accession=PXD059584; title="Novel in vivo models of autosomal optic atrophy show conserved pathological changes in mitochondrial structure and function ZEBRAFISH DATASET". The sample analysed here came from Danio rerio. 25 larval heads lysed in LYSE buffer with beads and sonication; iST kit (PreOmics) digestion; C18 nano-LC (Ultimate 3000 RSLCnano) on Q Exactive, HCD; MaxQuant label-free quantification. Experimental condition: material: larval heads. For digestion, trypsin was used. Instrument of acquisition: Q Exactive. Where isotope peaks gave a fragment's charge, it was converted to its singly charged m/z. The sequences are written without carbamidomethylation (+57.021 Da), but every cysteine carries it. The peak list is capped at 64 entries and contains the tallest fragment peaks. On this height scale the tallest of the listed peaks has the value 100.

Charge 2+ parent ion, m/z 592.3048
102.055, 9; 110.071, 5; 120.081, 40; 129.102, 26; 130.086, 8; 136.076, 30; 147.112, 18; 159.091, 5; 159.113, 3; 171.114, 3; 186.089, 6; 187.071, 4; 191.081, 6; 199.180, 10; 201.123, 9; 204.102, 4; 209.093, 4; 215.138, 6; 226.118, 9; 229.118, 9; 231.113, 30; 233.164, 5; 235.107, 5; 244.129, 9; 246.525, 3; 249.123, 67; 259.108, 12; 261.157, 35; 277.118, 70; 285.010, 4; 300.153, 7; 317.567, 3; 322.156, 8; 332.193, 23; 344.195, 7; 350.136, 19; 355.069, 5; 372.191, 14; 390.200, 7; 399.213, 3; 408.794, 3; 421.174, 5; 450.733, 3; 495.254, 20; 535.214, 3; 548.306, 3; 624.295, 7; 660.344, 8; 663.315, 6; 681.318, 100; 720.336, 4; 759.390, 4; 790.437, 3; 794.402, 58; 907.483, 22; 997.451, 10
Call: EFLLGEYANK
Probability: 99%
Lower-ranked matches: none
Calculated monoisotopic mass: 1182.5921 Da; Precursor mass error: +2.5 ppm; Intensity explained: 77%; Cleavages seen: 8 of 9; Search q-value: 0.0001; Protein: Collagen alpha-6(VI) chain (col6a4a, A0AB32TBZ3); Position in protein: 86-95; Organism: Danio rerio
Identified fragments:
681.318 → y6
277.118 → b2
249.123 → a2
794.402 → y7
120.081 → Imm-F
261.157 → y2
136.076 → Imm-Y
129.102 → y1-H2O
332.193 → y3
907.483 → y8
495.254 → y4
350.136 → internal-GEY
147.112 → y1
372.191 → b3-H2O
259.108 → b2-H2O
244.129 → y2-NH3
102.055 → a1
130.086 → y1-NH3
390.200 → b3
624.295 → y5
300.153 → internal-LGE
663.315 → y6-H2O
421.174 → internal-GEYA
235.107 → internal-YA
187.071 → internal-GE
171.114 → internal-LG